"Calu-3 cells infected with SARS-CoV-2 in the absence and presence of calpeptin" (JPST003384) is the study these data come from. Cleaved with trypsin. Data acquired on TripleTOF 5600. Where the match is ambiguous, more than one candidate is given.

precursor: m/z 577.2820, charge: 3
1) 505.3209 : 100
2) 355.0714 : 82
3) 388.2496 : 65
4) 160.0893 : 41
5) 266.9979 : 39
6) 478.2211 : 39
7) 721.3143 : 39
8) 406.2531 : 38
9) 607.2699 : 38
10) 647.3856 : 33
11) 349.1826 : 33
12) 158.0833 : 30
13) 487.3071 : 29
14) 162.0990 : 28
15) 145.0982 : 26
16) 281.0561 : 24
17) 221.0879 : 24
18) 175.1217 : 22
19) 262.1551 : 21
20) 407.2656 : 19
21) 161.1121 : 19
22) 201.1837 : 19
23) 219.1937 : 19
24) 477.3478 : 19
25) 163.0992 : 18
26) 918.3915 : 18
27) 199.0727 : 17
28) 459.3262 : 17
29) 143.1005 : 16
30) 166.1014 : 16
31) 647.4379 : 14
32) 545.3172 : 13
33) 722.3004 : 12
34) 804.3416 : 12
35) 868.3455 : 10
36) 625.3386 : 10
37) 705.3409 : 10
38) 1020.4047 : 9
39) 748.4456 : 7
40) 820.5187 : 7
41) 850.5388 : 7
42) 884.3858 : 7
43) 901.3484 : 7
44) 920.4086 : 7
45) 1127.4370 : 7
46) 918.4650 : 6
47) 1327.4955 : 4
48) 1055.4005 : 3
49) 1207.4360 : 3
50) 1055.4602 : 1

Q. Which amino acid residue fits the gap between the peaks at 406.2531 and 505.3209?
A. Gap: 99.0678 | Match: valine (V) | Residue mass: 99.0684

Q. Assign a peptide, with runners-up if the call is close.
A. [iTRAQ8plex]-TVAATNM[Oxidation]NEESSR
Reliability: confident

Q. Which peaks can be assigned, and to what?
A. 175.1217 -> y1, 262.1551 -> y2, 349.1826 -> y3, 406.2531 -> b1, 478.2211 -> y4, 505.3209 -> b2, 607.2699 -> y5, 721.3143 -> y6, 748.4456 -> b5, 804.3416 -> y7-CH4SO, 868.3455 -> y7, 918.3915 -> y8-CH4SO

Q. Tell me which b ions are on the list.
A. b1, b2 and b5.